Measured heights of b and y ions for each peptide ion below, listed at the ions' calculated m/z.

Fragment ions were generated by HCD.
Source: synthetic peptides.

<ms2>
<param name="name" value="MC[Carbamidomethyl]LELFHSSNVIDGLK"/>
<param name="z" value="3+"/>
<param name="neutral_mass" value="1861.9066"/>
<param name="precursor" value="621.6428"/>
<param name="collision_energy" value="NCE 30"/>
<m_z>147.1128 260.1969 292.0784 317.2183 432.2453 535.2855 545.3293 608.8196 665.3617 729.8830 786.4250 845.4727 866.4404 932.5048 1069.5636 1216.6321</m_z>
<h>26 5 55 44 19 46 13 22 33 40 100 20 86 61 36 18</h>
<ann>"y1" "y2" "b2" "y3" "y4" "y10^2" "y5" "y11^2" "y12^2" "y13^2" "y14^2" "y8" "y15^2" "y9" "y10" "y11"</ann>
</ms2>

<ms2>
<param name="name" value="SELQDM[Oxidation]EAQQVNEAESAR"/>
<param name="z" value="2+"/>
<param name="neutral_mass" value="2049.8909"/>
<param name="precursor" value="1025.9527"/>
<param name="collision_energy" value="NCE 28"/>
<m_z>175.1190 217.0819 246.1561 330.1660 333.1881 458.2245 462.2307 533.2678 573.2515 662.3104 720.2869 739.8306 776.3533 849.3295 861.3734 875.4218 917.9154 920.3666 1003.4803 1048.4252 1131.5389 1176.4838 1202.5760 1275.5521 1331.6187 1389.5951 1478.6541 1518.6377 1593.6809 1721.7395</m_z>
<h>16 31 11 19 44 8 29 39 12 26 7 4 100 14 12 63 16 15 73 14 68 12 61 14 38 2 20 2 32 5</h>
<ann>"y1" "b2" "y2" "b3" "y3" "b4" "y4" "y5" "b5" "y6" "b6" "y13^2" "y7" "b7" "y15^2" "y8" "y16^2" "b8" "y9" "b9" "y10" "b10" "y11" "b11" "y12" "b12" "y13" "b13" "y14" "y15"</ann>
</ms2>

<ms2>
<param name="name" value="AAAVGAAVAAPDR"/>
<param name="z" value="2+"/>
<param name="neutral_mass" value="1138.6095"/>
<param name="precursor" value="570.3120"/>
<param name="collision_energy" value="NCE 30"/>
<m_z>143.0815 175.1190 214.1186 313.1870 370.2085 387.1987 441.2456 458.2358 512.2827 529.2729 611.3511 628.3413 699.3784 770.4155 827.4370 926.5054 997.5425</m_z>
<h>13 7 45 11 10 15 13 25 10 41 5 32 34 19 100 13 6</h>
<ann>"b2" "y1" "b3" "b4" "b5" "y3" "b6" "y4" "b7" "y5" "b8" "y6" "y7" "y8" "y9" "y10" "y11"</ann>
</ms2>

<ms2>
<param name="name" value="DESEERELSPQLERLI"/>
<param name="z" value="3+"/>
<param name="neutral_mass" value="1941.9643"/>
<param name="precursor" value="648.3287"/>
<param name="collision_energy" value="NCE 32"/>
<m_z>132.1019 245.0768 245.1860 332.1089 386.2398 401.2871 434.7662 438.1725 478.2822 494.7145 530.3297 538.2305 643.4138 677.3961 741.9174 746.2952 771.4723 806.4387 849.9547 868.5251 875.3377 906.4421 955.5571 988.4218 1075.4539 1300.5652</m_z>
<h>3 32 2 5 2 7 100 4 7 2 25 3 54 6 15 2 26 14 80 53 16 2 12 14 38 2</h>
<ann>"y1" "b2" "y2" "b3" "y6^2" "y3" "y7^2" "b7^2" "y8^2" "b8^2" "y4" "b9^2" "y5" "y11^2" "y12^2" "b6" "y6" "y13^2" "y14^2" "y7" "b7" "b15^2" "y8" "b8" "b9" "b11"</ann>
</ms2>

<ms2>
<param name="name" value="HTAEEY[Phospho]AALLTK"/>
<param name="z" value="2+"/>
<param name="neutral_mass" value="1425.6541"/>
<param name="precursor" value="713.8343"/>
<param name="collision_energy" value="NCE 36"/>
<m_z>147.1128 239.1139 248.1605 310.1510 361.2445 406.1366 439.1936 441.6551 474.3286 477.1737 545.3657 568.2361 616.4028 811.2658 859.4325 882.3029 953.3400 1066.4241 1179.5082 1188.5548 1289.6024</m_z>
<h>56 86 100 3 40 10 14 9 22 4 14 17 9 24 9 44 82 47 3 22 12</h>
<ann>"y1" "b2" "y2" "b3" "y3" "b6^2" "b4" "b7^2" "y4" "b8^2" "y5" "b5" "y6" "b6" "y7" "b7" "b8" "b9" "b10" "y10" "y11"</ann>
</ms2>

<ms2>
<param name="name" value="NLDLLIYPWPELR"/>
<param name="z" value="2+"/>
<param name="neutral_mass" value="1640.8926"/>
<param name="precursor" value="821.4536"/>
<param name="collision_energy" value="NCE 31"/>
<m_z>175.1190 228.1343 288.2030 343.1612 456.2453 514.2984 569.3293 682.4134 700.3777 797.4304 845.4767 960.4938 1073.5779 1186.6619 1299.7460 1414.7729</m_z>
<h>7 45 11 46 40 14 31 9 4 90 3 100 64 28 9 14</h>
<ann>"y1" "b2" "y2" "b3" "b4" "y4" "b5" "b6" "y5" "y6" "b7" "y7" "y8" "y9" "y10" "y11"</ann>
</ms2>

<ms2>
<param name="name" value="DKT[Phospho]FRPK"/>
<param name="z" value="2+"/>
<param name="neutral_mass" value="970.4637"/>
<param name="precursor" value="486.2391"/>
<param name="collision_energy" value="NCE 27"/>
<m_z>147.1128 244.1292 244.1656 400.2667 425.1432 428.7257 547.3351 728.3491</m_z>
<h>13 100 33 19 8 75 53 44</h>
<ann>"y1" "b2" "y2" "y3" "b3" "y6^2" "y4" "y5"</ann>
</ms2>

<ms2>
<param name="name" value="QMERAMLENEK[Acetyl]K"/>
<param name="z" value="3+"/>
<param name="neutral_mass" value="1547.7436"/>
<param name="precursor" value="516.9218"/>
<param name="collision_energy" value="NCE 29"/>
<m_z>147.1128 273.1287 317.2183 374.1674 401.7189 446.2609 560.3038 580.8082 616.2872 616.7736 645.3295 689.3464 701.8263 710.8498 747.3276 802.4305 860.4117 933.4710</m_z>
<h>57 4 81 5 5 21 99 18 41 6 80 100 6 57 16 64 5 5</h>
<ann>"y1" "b4^2" "y2" "b6^2" "y6^2" "y3" "y4" "y9^2" "b5" "b10^2" "y10^2" "y5" "b11^2" "y11^2" "b6" "y6" "b7" "y7"</ann>
</ms2>

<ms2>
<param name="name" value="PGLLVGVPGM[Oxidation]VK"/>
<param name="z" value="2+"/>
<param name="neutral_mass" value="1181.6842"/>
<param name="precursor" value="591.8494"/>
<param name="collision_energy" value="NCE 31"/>
<m_z>147.1128 155.0815 246.1812 268.1656 381.2496 480.3181 537.3395 547.2908 636.4079 646.3593 703.3807 802.4492 915.5332 1028.6173 1085.6387</m_z>
<h>4 32 3 78 65 35 15 83 14 11 100 71 33 5 12</h>
<ann>"y1" "b2" "y2" "b3" "b4" "b5" "b6" "y5" "b7" "y6" "y7" "y8" "y9" "y10" "y11"</ann>
</ms2>

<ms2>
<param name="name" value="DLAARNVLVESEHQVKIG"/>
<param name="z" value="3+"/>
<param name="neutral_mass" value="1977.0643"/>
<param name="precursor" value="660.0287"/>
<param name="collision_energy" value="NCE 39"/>
<m_z>189.1234 229.1183 300.1554 317.2183 321.1719 370.7061 416.2867 427.2481 449.2431 476.7823 527.2936 544.3453 641.3365 669.3748 681.4042 717.8704 726.3963 740.4050 781.8997 804.4468 831.4339 853.4890 897.4789 952.5574 1026.5215 1081.6000 1168.6321 1297.6747</m_z>
<h>42 64 14 21 4 13 6 7 5 4 18 5 76 7 10 31 46 100 37 6 11 96 6 32 6 24 7 39</h>
<ann>"y2" "b2" "b3" "y3" "b6^2" "b7^2" "y4" "b8^2" "y8^2" "b9^2" "b5" "y5" "b6" "y12^2" "y6" "b13^2" "y13^2" "b7" "b14^2" "y14^2" "b15^2" "b8" "y8" "b9" "y9" "b10" "b11" "b12"</ann>
</ms2>

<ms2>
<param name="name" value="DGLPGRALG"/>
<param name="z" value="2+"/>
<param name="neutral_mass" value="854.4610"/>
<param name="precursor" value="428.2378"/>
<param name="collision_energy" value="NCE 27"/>
<m_z>173.0557 285.6715 286.1397 342.2136 473.2831 570.3358 667.3522</m_z>
<h>3 50 5 2 6 100 2</h>
<ann>"b2" "y6^2" "b3" "y7^2" "y5" "y6" "b7"</ann>
</ms2>

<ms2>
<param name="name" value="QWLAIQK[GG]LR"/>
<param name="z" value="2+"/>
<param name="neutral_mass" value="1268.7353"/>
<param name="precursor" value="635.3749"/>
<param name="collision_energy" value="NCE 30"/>
<m_z>175.1190 288.2030 315.1452 386.2454 428.2292 499.2664 530.3409 658.3995 771.4835 842.5207 955.6047 1141.6841</m_z>
<h>20 8 19 3 16 5 19 67 61 100 76 5</h>
<ann>"y1" "y2" "b2" "y5^2" "b3" "b4" "y3" "y4" "y5" "y6" "y7" "y8"</ann>
</ms2>

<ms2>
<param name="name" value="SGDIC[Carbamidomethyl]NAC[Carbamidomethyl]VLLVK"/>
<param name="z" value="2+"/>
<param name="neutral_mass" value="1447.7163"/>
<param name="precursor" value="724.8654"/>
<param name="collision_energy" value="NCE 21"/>
<m_z>145.0608 147.1128 246.1812 260.0877 359.2653 373.1718 472.3493 533.2025 538.7832 571.4178 595.3252 647.2454 652.8387 681.3494 718.2825 731.4484 802.4855 878.3131 916.5284 977.3815 1076.5591 1090.4656 1189.6432 1203.5497 1302.6180</m_z>
<h>2 33 23 37 23 25 17 16 18 7 25 7 8 2 9 26 23 2 45 7 100 12 6 13 14</h>
<ann>"b2" "y1" "y2" "b3" "y3" "b4" "y4" "b5" "y9^2" "y5" "y10^2" "b6" "y11^2" "y12^2" "b7" "y6" "y7" "b8" "y8" "b9" "y9" "b10" "y10" "b11" "b12"</ann>
</ms2>